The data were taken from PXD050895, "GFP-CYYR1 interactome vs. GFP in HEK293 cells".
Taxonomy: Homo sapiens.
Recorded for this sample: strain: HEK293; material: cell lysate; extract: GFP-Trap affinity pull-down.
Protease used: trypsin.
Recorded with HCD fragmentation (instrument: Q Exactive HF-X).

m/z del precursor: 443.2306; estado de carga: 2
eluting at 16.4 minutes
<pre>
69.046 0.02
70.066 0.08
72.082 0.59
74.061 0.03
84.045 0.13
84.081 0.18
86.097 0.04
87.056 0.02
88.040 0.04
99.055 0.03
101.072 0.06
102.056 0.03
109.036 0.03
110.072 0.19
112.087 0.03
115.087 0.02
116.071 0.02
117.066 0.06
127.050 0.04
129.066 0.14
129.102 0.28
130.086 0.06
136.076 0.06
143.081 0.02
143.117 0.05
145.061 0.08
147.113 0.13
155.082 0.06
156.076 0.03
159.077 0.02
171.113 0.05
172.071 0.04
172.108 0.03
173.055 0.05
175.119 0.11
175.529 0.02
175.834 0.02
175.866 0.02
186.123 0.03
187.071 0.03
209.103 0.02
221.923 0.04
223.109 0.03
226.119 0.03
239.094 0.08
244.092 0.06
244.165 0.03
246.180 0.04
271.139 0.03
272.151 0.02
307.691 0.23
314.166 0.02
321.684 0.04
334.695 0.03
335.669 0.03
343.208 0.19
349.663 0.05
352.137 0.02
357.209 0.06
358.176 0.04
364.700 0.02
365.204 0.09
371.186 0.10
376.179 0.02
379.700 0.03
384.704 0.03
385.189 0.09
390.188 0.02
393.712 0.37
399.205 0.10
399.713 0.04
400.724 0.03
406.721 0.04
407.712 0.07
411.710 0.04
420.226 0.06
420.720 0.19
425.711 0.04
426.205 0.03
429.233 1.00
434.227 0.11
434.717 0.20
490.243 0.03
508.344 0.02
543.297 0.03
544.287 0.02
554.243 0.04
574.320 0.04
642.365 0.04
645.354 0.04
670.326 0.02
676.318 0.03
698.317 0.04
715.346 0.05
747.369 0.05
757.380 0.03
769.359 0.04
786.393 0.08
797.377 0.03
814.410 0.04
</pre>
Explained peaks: y1 175.119 | y3 343.208 | y10 814.410 | y10++ 407.712 | b2 143.081 | b4 271.139 | a2 115.087 | a3 172.108 | parent-H2O++ 434.227 | parent-NH3++ 434.717 | immonium P 70.066 | immonium R-NH3 112.087
Peptide call: AAGAGAGSAPR - tentative